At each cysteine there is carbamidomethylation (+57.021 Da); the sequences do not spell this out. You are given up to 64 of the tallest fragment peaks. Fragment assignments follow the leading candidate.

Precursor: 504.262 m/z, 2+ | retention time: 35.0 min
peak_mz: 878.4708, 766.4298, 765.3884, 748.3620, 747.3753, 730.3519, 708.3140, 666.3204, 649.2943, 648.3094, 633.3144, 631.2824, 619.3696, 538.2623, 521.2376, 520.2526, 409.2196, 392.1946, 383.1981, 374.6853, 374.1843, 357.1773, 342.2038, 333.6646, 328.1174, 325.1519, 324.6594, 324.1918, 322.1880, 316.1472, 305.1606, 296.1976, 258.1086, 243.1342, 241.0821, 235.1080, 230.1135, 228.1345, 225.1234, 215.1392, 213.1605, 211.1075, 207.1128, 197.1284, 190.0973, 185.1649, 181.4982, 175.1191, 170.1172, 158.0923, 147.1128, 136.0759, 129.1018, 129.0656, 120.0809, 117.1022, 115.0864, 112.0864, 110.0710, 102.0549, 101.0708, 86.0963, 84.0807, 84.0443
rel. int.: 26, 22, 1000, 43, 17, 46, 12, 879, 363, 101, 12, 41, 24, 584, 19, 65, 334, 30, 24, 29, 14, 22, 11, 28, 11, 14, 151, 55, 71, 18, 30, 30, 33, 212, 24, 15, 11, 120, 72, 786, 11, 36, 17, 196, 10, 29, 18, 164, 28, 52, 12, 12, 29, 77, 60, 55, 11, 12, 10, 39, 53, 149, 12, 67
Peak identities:
765.39 → y6+
666.32 → y5+
215.14 → a2+
538.26 → y4+
649.29 → y5-NH3+
409.22 → y3+
243.13 → b2+
175.12 → y1+
324.66 → y5-H2O++
86.10 → imm. L/I
228.13 → int. VQ
648.31 → y5-H2O+
225.12 → b2-H2O+
322.19 → y2+
84.04 → imm. E-H2O
520.25 → y4-H2O+
120.08 → imm. F
324.19 → b3-H2O+
101.07 → imm. Q
158.09 → y1-NH3+
748.36 → y6-NH3+
102.05 → a1+
258.11 → int. QE
392.19 → y3-NH3+
305.16 → y2-NH3+
185.16 → int. IV-CO
374.69 → y6-NH3++
333.66 → y5++
878.47 → y7+
383.20 → y6++
357.18 → int. VQE
521.24 → y4-NH3+
747.38 → y6-H2O+
207.11 → int. SF-CO
235.11 → int. SF
325.15 → y5-NH3++
112.09 → imm. R-NH3
342.20 → b3+
230.11 → int. QE-CO
213.16 → int. IV
Peptide candidates: {"EIVQESFR": 0.99}
Chemical formula: C44H70N12O15; Theoretical neutral mass: 1006.5084 Da; Protein's organism: Toxoplasma gondii; Precursor neutral mass: 1006.509 Da; Order not fixed by the main ion series: none

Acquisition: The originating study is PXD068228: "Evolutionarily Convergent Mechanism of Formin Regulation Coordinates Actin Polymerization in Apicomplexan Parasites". This one is from Toxoplasma gondii ME49. The sample: strain: ME49; extract: in-gel tryptic digest. Enzymatic digestion was performed using trypsin. The mass spectrometer was Orbitrap Eclipse.